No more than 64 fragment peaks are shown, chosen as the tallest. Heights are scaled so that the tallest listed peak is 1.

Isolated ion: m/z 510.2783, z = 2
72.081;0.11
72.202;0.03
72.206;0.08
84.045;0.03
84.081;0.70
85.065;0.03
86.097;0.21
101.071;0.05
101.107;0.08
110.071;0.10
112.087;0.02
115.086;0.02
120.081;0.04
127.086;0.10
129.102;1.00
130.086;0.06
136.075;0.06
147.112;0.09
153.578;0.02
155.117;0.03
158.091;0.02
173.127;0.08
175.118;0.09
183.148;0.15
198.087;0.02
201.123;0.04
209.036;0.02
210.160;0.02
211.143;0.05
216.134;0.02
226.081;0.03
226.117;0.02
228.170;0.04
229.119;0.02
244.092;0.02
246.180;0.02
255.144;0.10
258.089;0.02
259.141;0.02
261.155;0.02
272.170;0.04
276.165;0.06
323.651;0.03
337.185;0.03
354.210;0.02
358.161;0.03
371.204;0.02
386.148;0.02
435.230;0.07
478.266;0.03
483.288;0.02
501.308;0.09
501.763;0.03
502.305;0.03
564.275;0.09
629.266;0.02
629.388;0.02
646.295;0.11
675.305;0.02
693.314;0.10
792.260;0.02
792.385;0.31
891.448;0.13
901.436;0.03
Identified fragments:
175.118,y1
272.170,y2
435.230,y3
564.275,y4
693.314,y5
792.385,y6
891.448,y7
228.170,b2
158.091,y1-NH3
255.144,y2-NH3
675.305,y5-H2O
210.160,b2-H2O
211.143,b2-NH3
101.107,a1
501.763,p-NH3(2+)
358.161,internal VEE
72.081,imm. V
84.045,imm. E-H2O
84.081,imm. K-NH3
112.087,imm. R-NH3
136.075,imm. Y
Assignment: KVVEEYPR (confident, 99%)
PTMs: none; Elemental formula: C46H74N12O14; Monoisotopic mass: 1018.5447 Da; Bonds covered: 7 of 7; Protein: Uncharacterized protein (NITMOv2_3779, A0A0K2GGT6); Residues: 100-107; Species: Nitrospira moscoviensis; Measured neutral mass: 1018.542 Da; Residues whose order the peaks leave open: none

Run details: Source organism: Nitrospira moscoviensis. Enzyme used for proteolysis: trypsin. Run on Q Exactive.